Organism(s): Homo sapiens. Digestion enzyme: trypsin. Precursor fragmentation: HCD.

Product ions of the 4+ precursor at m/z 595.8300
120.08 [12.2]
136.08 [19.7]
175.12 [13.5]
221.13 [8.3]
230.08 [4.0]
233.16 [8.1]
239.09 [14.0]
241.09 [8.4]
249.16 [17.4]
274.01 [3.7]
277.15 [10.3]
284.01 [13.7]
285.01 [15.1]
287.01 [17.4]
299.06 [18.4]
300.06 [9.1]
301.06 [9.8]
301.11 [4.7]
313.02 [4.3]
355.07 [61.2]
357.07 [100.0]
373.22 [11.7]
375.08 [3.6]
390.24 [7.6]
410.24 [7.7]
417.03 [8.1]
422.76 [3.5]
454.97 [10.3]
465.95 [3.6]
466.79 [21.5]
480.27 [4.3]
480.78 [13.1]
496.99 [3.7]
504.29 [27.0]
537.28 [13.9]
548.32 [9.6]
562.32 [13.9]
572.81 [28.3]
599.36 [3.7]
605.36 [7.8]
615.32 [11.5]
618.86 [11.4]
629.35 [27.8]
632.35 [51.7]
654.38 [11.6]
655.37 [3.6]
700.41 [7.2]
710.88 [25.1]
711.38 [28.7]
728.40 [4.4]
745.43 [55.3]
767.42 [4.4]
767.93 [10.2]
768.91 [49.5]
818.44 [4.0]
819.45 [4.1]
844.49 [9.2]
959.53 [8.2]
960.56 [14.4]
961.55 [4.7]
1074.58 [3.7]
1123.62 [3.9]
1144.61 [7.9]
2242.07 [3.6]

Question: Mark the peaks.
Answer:
y6	745.43
y5	632.35
b13^2	768.91
y12^2 13C	711.38
y10^2	572.81
y11^2	629.35
y4	504.29
y12^2	710.88
imm. Y	136.08
int LY-CO	249.16
b8	960.56
y9^2	537.28
b9^2	562.32
y1	175.12
b8^2	480.78
imm. F	120.08
y6^2	373.22
b11^2	654.38
y5-NH3	615.32
b10^2	618.86
int LY	277.15
y7	844.49
y8	959.53
y10	1144.61
y3	390.24
b6	700.41
int AND	301.11
y13^2	767.42
y6-NH3	728.40
y8^2	480.27
int ND	230.08
b14^2	818.44
b9	1123.62
b5	599.36
y7^2	422.76

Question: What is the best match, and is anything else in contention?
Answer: SNRKLTFLYLANDVIQNSKR (0.99)

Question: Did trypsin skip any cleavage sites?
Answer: The number of missed sites is 3: after R3, K4 and K19.